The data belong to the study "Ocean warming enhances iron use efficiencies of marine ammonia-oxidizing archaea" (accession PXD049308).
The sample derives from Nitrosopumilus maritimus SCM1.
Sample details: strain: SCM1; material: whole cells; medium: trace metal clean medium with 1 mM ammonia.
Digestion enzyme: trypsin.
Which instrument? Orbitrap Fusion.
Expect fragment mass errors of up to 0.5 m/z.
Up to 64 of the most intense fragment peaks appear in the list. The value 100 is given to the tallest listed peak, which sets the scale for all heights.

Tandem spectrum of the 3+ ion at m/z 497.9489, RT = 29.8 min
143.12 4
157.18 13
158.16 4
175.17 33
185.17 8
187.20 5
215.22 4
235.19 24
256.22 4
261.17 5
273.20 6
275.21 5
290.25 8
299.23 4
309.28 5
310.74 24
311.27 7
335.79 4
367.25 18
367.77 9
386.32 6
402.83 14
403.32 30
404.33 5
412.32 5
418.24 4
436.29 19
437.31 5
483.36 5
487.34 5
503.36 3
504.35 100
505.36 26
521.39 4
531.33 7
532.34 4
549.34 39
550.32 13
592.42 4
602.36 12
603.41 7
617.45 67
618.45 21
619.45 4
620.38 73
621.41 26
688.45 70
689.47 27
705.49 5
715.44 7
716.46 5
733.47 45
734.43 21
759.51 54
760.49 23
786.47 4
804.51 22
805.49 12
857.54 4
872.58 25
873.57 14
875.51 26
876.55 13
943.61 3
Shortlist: {"HPSNIALAAITLDR": "99%"}
Mods: none | Formula: C65H110N20O20 | Intensity explained: 90% | Backbone bonds with an ion: 11 of 13 | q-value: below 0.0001 | Taxon: Nitrosopumilus maritimus
Matched peaks:
ion	m/z
y1-H2O	157.18
y1	175.17
b2	235.19
y2-NH3	273.20
b5 2+	275.21
y2	290.25
y5 2+	309.28
b6 2+	310.74
b7 2+	367.25
y3-NH3	386.32
b8 2+	402.83
y3	403.32
y3 M+1	404.33
b4-H2O	418.24
b4	436.29
b4 M+1	437.31
y4-NH3	487.34
y4	504.35
y4 M+1	505.36
a5	521.39
b5-H2O	531.33
b5	549.34
b5 M+1	550.32
a6	592.42
y5	617.45
y5 M+1	618.45
b6	620.38
b6 M+1	621.41
y6	688.45
y6 M+1	689.47
b7-H2O	715.44
b7	733.47
b7 M+1	734.43
y7	759.51
y7 M+1	760.49
b8-H2O	786.47
b8	804.51
b8 M+1	805.49
b9-H2O	857.54
y8	872.58
y8 M+1	873.57
b9	875.51
b9 M+1	876.55
y9	943.61